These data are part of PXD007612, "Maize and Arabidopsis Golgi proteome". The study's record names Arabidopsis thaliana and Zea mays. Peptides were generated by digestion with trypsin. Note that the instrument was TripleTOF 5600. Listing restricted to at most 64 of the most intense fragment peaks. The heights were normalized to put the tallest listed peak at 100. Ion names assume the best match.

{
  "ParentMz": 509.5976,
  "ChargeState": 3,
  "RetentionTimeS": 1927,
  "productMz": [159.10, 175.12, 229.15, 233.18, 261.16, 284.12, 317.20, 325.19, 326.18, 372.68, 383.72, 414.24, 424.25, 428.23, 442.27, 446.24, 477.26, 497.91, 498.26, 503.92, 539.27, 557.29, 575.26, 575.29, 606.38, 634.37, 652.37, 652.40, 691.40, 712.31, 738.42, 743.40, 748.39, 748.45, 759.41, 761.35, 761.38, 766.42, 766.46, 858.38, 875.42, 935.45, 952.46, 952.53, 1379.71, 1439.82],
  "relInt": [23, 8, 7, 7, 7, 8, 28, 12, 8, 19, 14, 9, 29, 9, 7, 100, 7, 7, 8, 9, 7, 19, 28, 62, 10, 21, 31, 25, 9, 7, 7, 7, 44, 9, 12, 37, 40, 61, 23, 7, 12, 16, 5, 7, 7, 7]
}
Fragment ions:
  175.12 y1
  317.20 y3
  159.10 y3++
  446.24 y4
  575.29 y5
  761.35 y6
  875.42 y7
  652.37 b6
  766.42 b7
  383.72 b7++
  952.53 b8
  428.23 y4-H2O
  557.29 y5-H2O
  372.68 y6-NH3++
  858.38 y7-NH3
  1379.71 y12-H2O
  634.37 b6-H2O
  748.39 b7-H2O
  935.45 b8-NH3
  738.42 a7
  503.92 precursor-NH3+++
  325.19 internal PLN
Match: EGRVPLNWEEAAR
Confidence: very strong, 99%
Chemical formula: C66H103N21O21
Precursor mass error: +4.7 ppm
Protein match: Uncharacterized protein (Zm00014a_014720, A0A8J8YQH1)
Protein positions: 243-255
Organism: Zea mays
Residues the ladder does not order: E1-L6